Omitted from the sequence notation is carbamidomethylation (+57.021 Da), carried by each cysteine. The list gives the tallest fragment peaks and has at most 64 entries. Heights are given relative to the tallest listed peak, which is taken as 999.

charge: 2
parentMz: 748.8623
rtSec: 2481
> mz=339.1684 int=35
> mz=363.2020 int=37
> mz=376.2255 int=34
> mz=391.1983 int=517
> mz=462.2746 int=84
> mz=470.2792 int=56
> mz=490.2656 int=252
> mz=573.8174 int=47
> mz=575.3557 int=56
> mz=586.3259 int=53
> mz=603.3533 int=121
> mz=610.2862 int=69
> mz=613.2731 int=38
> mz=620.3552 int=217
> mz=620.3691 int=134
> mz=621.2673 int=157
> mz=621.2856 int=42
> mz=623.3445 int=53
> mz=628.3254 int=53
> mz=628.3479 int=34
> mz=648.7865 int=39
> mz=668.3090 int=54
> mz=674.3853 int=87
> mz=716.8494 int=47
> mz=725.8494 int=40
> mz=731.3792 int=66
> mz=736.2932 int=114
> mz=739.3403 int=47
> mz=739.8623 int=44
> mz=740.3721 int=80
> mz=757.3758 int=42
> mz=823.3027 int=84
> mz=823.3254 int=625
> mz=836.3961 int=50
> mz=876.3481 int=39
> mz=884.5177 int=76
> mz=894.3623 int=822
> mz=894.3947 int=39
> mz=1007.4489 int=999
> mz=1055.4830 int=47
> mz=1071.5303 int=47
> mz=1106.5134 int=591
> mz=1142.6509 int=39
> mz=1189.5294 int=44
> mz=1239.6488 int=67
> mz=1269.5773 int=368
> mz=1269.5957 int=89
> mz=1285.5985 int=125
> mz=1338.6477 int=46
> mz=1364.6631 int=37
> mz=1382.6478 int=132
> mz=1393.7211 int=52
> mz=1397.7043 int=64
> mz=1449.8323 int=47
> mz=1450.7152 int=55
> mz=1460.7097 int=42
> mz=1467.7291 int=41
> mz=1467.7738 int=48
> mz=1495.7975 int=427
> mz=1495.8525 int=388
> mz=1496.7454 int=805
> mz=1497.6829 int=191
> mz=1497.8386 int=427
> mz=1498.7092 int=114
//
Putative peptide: NLYVIASDEMEGR
Certainty: 99%
Modifications: none
Formula: C63H101N17O23S
Calculated mass: 1495.6977 Da
Precursor mass error: +8.2 ppm
Matched intensity: 51%
Cleavages seen: 7 of 12
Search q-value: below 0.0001
Neutral mass: 1495.710 Da
Peaks accounted for: a3 at 363.2020, LYV internal at 376.2255, b3 at 391.1983, a4 at 462.2746, b4 at 490.2656, a5 at 575.3557, b5-NH3 at 586.3259, b5 at 603.3533, y5 at 621.2673, b6 at 674.3853, y6 at 736.2932, y7 at 823.3254, y8-H2O at 876.3481, y8 at 894.3623, y9 at 1007.4489, y10 at 1106.5134, y11 at 1269.5773, y12-H2O at 1364.6631

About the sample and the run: Sample species: Chryseobacterium nematophagum. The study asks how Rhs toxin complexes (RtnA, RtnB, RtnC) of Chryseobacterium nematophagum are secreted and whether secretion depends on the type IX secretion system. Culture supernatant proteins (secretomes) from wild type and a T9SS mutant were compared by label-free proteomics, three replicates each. The sample: material: culture supernatant (secreted proteins); time: overnight culture; extract: TCA precipitation. The protease here was trypsin. The instrument in this experiment was timsTOF HT.